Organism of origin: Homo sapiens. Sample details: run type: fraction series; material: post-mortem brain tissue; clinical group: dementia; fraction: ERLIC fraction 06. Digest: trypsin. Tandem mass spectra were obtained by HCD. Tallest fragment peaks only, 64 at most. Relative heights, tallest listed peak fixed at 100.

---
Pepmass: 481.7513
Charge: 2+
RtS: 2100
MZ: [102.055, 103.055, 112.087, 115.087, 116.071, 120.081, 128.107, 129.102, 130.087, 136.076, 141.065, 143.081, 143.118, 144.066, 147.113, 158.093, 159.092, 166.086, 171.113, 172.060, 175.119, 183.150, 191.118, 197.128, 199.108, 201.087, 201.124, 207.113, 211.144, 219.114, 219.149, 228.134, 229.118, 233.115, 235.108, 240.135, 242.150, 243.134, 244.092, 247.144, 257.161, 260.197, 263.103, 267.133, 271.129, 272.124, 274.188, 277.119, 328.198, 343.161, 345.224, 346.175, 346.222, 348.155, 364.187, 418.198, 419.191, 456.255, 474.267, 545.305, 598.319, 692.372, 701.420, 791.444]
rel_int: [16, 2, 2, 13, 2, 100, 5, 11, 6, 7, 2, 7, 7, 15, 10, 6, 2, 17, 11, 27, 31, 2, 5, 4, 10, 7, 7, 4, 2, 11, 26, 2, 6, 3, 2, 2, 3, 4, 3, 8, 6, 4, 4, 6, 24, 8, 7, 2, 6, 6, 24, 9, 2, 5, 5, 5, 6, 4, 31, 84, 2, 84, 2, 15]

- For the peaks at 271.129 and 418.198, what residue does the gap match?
  Peak-to-peak difference 147.069; matches phenylalanine (F), residue mass 147.068.

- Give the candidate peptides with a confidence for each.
  (ac)-EVFAEAVR - 0.99

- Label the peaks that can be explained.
  F immonium	120.08
y6	692.37
y5	545.31
y4	474.27
y1	175.12
b1	172.06
internal VF-CO	219.15
b2	271.13
y3	345.22
E immonium	102.06
y7	791.44
a1	144.07
internal AV	171.11
internal FA	219.11
internal VF	247.14
internal AEA	272.12
internal AE	201.09
internal AV-CO	143.12
y2	274.19
internal FAEA	419.19
y2-NH3	257.16
y1-NH3	158.09
y3-NH3	328.20
internal FA-CO	191.12
internal FAE	348.16
b3	418.20
a2	243.13
y4-H2O	456.26
R-NH3 immonium	112.09

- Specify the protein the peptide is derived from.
  Rho-related GTP-binding protein RhoG (RHOG, P84095), residues 167 to 174.